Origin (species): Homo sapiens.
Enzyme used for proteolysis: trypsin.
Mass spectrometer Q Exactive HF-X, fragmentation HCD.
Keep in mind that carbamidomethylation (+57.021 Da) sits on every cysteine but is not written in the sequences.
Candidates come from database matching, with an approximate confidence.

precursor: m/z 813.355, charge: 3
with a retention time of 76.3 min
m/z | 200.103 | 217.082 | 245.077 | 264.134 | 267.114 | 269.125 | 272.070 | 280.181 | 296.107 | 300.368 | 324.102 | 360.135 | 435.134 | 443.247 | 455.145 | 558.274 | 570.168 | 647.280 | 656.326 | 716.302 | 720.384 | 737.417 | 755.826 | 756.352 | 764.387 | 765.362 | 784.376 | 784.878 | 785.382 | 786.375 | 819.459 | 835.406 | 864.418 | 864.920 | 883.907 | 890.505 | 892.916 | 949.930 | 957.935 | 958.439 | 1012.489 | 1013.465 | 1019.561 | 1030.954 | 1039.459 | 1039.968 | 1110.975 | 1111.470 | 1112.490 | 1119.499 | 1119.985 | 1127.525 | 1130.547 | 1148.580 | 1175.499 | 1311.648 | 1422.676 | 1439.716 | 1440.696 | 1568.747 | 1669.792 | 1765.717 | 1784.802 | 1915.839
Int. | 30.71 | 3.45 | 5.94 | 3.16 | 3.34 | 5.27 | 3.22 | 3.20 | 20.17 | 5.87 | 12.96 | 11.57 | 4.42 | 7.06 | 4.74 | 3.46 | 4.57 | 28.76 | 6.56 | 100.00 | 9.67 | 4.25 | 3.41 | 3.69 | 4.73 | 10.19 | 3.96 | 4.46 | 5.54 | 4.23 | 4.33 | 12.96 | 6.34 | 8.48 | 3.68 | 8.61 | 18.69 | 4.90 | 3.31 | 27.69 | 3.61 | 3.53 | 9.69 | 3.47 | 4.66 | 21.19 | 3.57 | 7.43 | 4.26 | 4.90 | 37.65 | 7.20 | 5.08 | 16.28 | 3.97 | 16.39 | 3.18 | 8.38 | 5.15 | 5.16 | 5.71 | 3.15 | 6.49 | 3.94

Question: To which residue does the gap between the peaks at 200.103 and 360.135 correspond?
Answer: Difference 160.032, in line with cysteine (C) with carbamidomethylation (residue mass 160.031).

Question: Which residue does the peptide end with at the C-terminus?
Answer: Lysine (K).

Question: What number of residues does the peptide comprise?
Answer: Its length is 19 residues.

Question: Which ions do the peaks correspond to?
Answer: y2 +EK[Label:2H(4)] = 280.181, y3 +Y = 443.247, y4 +D = 558.274, y5 +R[Label:13C(6)] = 720.384, y6 +V = 819.459, y7 +A = 890.505, y9 +EE = 1148.580, y10 +Y = 1311.648, y10^2+ = 656.326, y11 +Q = 1439.716, y12 +E = 1568.747, y12^2+ = 784.878, y13 +T = 1669.792, y13^2+ = 835.406, y14 +D = 1784.802, y14^2+ = 892.916, y15 +M = 1915.839, y15^2+ = 958.439, y16^2+ +Y = 1039.968, y17^2+ +C = 1119.985, b2 +AQ = 200.103, b3 +C = 360.135, y11-17 = 1422.676, y14-18^2+ = 883.907, y15-17^2+ = 949.930, y16-18^2+ = 1030.954, y17-18^2+ = 1110.975, y17-17^2+ = 1111.470, y18-17^2+ = 1175.499, internal DT = 217.082, internal CY-28 = 296.107, internal CY = 324.102, internal CYM = 455.145, internal CYMD = 570.168, y12^2+ isotope = 785.382

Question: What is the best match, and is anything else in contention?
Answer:
  AQCYMDTEQYEEAVR[Label:13C(6)]DYEK[Label:2H(4)] (confidence 0.99)

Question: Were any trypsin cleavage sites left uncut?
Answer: Missed sites: 0.